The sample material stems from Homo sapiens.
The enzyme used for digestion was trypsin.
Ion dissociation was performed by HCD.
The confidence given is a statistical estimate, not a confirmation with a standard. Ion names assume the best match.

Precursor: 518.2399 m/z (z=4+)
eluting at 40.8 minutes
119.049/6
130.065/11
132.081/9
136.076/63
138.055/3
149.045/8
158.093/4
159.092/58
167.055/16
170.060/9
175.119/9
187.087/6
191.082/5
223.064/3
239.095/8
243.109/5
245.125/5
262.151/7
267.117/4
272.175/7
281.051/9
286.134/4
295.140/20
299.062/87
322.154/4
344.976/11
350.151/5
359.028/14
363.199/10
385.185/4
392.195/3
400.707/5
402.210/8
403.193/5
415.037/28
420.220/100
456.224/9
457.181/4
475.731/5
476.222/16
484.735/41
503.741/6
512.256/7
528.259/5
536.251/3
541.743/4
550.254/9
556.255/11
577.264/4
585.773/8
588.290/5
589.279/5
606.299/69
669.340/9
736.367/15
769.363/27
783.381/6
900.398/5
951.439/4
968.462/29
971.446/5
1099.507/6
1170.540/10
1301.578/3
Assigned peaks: 175.12 = y1 +R, 262.15 = y2 +S, 363.20 = y3 +T, 420.22 = y4 +G, 606.30 = y5 +W, 769.36 = y6 +Y, 385.19 = y6++, 900.40 = y7 +M, 971.45 = y8 +A, 556.26 = b5, 669.34 = b6 +I, 783.38 = b7 +N, 392.20 = b7++, 456.22 = b8++ +Q, 968.46 = b9 +G, 484.74 = b9++, 1099.51 = b10 +M, 550.25 = b10++, 1170.54 = b11 +A, 585.77 = b11++, 1301.58 = b12 +M, 158.09 = y1-NH3, 245.13 = y2-NH3, 402.21 = y4-H2O, 403.19 = y4-NH3, 588.29 = y5-H2O, 589.28 = y5-NH3, 295.14 = y5-NH3++, 951.44 = b9-NH3, 475.73 = b9-H2O++, 476.22 = b9-NH3++, 541.74 = b10-NH3++, 577.26 = b11-NH3++, 528.26 = a5, 243.11 = internal-NQ, 322.15 = internal-YW-CO, 350.15 = internal-YW, 136.08 = imm(Y), 159.09 = imm(W)
Candidate peptides:
* AM(+15.99)THVINQGMAMYWGTSR, probability 99%
Calculated mass: 2068.9281 Da; Bonds covered: 13 of 17; Stretches of unproven order: A1-V5